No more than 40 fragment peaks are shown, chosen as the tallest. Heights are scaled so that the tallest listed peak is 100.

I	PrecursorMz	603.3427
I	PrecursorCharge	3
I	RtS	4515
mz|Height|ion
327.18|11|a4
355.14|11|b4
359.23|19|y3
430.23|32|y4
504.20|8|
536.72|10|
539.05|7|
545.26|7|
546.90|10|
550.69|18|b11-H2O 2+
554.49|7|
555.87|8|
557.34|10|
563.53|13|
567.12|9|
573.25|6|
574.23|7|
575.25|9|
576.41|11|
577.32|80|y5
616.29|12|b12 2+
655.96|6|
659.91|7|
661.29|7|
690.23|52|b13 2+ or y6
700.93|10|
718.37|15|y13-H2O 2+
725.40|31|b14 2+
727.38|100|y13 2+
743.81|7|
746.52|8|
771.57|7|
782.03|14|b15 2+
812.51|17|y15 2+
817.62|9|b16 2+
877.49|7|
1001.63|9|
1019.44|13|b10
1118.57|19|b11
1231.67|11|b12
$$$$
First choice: AIGIPTSMFTVIFALAR
Conf.: 99%
Bond coverage: 9 of 16; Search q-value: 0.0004

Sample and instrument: Protease for the digest: trypsin. Fragment tolerance: 0.5 m/z.